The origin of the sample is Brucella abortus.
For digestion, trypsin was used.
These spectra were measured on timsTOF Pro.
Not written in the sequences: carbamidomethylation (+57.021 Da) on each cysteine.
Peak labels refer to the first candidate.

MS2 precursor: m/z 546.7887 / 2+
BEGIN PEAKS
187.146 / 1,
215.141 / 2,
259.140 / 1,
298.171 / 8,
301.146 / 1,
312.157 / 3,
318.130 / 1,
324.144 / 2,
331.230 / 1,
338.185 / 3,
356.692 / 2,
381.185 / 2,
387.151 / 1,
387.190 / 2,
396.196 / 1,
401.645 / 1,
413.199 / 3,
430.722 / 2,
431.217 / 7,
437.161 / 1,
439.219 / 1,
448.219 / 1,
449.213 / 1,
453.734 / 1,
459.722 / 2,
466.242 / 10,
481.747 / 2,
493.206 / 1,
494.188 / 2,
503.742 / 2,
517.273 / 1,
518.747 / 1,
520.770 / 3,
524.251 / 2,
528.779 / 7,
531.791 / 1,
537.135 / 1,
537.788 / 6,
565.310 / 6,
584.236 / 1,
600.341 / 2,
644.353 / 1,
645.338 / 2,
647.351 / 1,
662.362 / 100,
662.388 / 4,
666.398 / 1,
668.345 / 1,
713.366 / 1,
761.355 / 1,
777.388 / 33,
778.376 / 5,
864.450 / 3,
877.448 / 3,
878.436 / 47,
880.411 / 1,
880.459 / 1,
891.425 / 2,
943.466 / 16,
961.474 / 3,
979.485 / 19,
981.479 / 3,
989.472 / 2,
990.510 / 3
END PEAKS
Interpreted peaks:
y2	338.19
y3	466.24
y4	565.31
y5	662.36
y6	777.39
y7	878.44
y8	979.49
b2	215.14
b4	431.22
y3-NH3	449.21
y5-NH3	645.34
y7-H2O^2	430.72
y8-H2O	961.47
b3-H2O	298.17
b4-H2O	413.20
a2	187.15
parent-H2O^2	537.79
internal DPV	312.16
internal TTD	318.13
Candidates, best first:
* LTTDPVQYR	0.99
Modified residues: none
Elemental formula: C48H77N13O16
Share of listed intensity explained: 72%
Taxon: Brucella abortus